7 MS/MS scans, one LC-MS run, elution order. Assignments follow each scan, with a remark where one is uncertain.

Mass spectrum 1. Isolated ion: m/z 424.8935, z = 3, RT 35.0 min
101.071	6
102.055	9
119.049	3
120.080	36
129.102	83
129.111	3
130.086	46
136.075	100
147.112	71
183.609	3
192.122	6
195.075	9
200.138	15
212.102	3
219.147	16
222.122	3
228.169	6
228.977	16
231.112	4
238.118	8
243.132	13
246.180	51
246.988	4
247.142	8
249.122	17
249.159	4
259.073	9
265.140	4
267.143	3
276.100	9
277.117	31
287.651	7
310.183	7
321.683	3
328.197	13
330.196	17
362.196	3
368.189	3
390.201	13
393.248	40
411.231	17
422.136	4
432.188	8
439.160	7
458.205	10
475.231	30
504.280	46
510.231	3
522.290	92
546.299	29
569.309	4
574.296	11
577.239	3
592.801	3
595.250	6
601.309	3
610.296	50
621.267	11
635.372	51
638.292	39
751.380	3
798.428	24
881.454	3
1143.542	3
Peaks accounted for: y1+ (147.112); y2+ (246.180); y3+ (393.248); y4+ (522.290); y5+ (635.372); y6+ (798.428); y9++ (601.309); b2+ (200.138); b3+ (328.197); b4+ (475.231); b4++ (238.118); b5+ (638.292); b6+ (751.380); y1-H2O+ (129.102); y1-NH3+ (130.086); y2-H2O+ (228.169); y4-H2O+ (504.280); y9-NH3++ (592.801); b3-H2O+ (310.183); b4-CH4SO+ (411.231); b4-NH3+ (458.205); b5-CH4SO+ (574.296); b5-NH3+ (621.267); a5+ (610.296); FV-CO internal (219.147); LE internal (243.132); FV internal (247.142); EF-CO internal (249.122); QM(+15.99) internal (276.100); EF internal (277.117); LEF internal (390.201); QM(+15.99)Y internal (439.160); imm. Q (101.071); imm. E (102.055); imm. F (120.080); imm. Y (136.075)
ID: AKQM(+15.99)YLEFVK - 99%
Theoretical neutral mass: 1271.6584 Da; Backbone bonds with an ion: 9 of 9

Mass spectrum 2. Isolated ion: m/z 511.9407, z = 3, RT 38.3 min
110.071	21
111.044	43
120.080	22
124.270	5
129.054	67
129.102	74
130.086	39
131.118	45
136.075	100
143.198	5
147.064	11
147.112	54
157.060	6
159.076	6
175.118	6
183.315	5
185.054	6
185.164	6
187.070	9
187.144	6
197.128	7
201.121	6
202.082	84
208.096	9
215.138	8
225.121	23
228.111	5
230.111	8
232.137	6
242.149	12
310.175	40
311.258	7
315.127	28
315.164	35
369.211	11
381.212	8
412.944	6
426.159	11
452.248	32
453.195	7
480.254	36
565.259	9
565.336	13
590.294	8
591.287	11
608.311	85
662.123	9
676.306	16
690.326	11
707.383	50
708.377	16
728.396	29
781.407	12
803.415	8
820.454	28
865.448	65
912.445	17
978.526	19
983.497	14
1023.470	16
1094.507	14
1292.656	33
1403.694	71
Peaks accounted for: y1+ (147.112); y2+ (310.175); y3+ (381.212); y4+ (452.248); y5+ (565.336); y6+ (728.396); y7+ (865.448); y11+ (1292.656); b2+ (242.149); y1-H2O+ (129.102); y1-NH3+ (130.086); y12-NH3+ (1403.694); b2-NH3+ (225.121); QGE internal (315.127); imm. H (110.071); imm. Y (136.075)
ID: IQGEQLHYIAAYK - 99%
Theoretical neutral mass: 1532.7987 Da; Backbone bonds with an ion: 8 of 12

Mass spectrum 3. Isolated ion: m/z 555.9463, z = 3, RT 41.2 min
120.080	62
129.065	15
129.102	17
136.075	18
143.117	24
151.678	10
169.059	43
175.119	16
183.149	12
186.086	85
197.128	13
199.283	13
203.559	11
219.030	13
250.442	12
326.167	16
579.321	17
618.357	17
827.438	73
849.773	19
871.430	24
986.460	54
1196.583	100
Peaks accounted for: y1+ (175.119); y4+ (579.321); y6+ (871.430); y7+ (986.460); y9+ (1196.583); b2+ (186.086); b2-NH3+ (169.059); PLD internal (326.167); imm. F (120.080); imm. Y (136.075)
ID: GQVGQPLDYEEFKR - 90%
Theoretical neutral mass: 1664.8158 Da; Backbone bonds with an ion: 6 of 13

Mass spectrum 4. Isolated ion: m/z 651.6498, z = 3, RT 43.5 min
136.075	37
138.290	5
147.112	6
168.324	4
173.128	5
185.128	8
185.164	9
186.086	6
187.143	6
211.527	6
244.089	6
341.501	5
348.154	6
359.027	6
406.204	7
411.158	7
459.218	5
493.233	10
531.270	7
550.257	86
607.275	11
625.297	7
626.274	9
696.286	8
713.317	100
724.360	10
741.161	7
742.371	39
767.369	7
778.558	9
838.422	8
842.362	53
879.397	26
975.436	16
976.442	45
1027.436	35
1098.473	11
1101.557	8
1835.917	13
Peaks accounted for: y4+ (406.204); y5+ (493.233); y6+ (550.257); y7+ (713.317); y8+ (842.362); y10+ (1027.436); y11+ (1098.473); b7+ (742.371); y7-NH3+ (696.286); y7-H2O++ (348.154); b4-H2O+ (411.158); b6-H2O+ (625.297); b6-NH3+ (626.274); b7-H2O+ (724.360); b8-NH3+ (838.422); LA internal (185.128); GQ internal (186.086); imm. Y (136.075)
ID: EGNQTIVLAGQEYGSGSSR - 90%
Theoretical neutral mass: 1951.9235 Da; Backbone bonds with an ion: 8 of 18

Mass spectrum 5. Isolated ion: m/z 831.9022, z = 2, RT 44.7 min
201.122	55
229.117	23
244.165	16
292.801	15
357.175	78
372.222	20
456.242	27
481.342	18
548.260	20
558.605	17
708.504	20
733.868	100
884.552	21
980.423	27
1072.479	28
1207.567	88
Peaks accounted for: y2+ (244.165); y8+ (980.423); y10+ (1207.567); b2+ (229.117); b3+ (357.175); b4+ (456.242); a2+ (201.122)
ID: DLQVVQTYDENNPK - 90%
Theoretical neutral mass: 1661.7897 Da; Backbone bonds with an ion: 5 of 13

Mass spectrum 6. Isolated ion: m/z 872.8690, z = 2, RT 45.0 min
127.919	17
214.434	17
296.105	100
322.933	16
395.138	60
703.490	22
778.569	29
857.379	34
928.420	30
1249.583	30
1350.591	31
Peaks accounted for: y8+ (857.379); y9+ (928.420); y13+ (1350.591); b3+ (395.138); a2+ (296.105)
ID: C(+57.02)YATSSFASGAC(+57.02)TSFK - 60%

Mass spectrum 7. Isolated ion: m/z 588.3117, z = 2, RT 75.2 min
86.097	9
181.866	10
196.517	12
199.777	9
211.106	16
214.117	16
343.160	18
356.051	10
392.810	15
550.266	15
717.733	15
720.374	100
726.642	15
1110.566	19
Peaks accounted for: y5+ (550.266); y7+ (720.374); b3+ (343.160); b2-H2O+ (211.106); VN internal (214.117); imm. L/I (86.097)
ID: (+42.01)-SVNLGINGFGR - 90%
Theoretical neutral mass: 1174.6095 Da; Backbone bonds with an ion: 3 of 10

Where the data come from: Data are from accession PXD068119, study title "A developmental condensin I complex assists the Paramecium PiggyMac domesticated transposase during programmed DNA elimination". This one is from Paramecium tetraurelia. The study asks how the Paramecium PiggyMac (Pgm) domesticated transposase and its PgmL partners are targeted during programmed DNA elimination. Proximity labelling proteomes of Pgm and PgmL4a revealed condensin I subunits, and immunoprecipitations of a developmental condensin tested its physical links to the cleavage machinery. Proximity-labelled proteins separated in gel; plugs destained, reduced (DTT), alkylated (IAA), trypsin digested, ZipTip desalted; nano-LC C18 98-min gradient on Q Exactive Plus, positive mode, Top20 HCD DDA. The digestion used trypsin.